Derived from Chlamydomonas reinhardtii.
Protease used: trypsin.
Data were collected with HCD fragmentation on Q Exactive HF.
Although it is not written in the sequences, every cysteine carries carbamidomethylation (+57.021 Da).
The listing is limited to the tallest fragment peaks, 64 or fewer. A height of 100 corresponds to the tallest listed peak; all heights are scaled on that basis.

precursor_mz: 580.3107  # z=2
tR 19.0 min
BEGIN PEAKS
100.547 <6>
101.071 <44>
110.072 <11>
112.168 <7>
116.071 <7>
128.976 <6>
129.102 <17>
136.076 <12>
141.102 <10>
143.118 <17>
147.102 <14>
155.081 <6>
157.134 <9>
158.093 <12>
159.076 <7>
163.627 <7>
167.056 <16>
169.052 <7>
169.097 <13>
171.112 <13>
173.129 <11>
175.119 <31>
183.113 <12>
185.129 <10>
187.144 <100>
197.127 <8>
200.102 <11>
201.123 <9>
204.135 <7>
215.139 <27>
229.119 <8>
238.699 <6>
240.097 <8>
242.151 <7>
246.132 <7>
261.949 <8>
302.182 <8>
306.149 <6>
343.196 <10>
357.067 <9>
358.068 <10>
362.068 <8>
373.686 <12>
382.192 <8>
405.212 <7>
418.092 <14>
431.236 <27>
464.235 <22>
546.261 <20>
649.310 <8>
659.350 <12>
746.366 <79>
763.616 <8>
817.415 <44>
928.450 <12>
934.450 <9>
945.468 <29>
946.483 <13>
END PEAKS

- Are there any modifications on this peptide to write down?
  No, none.

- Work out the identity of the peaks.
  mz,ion
175.119,y1
431.236,y3
546.261,y4
659.350,y5
746.366,y6
373.686,y6(2+)
817.415,y7
945.468,y8
215.139,b2
343.196,b3
158.093,y1-NH3
928.450,y8-NH3
464.235,y8-H2O(2+)
197.127,b2-H2O
187.144,a2
159.076,int(AS)
173.129,int(SL-CO)
183.113,int(SL-H2O)
200.102,int(QA)
201.123,int(SL)
229.119,int(LD)
242.151,int(LQ)
101.071,imm. Q

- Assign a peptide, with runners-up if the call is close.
  TLQASLDQQR
Posterior probability: 99%

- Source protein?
  Cytoplasmic dynein 2 heavy chain 1 (DHC1B, Q9SMH5), residues 3499 to 3508; the same sequence is also encoded elsewhere (other genes: 1).

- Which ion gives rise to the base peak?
  The signal at m/z 187.144 corresponds to a2, namely the first 2 residues (TL), charge 1+, minus CO.

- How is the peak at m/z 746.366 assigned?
  Ion y6 is the peak at m/z 746.366: the last 6 residues (SLDQQR), charge 1+.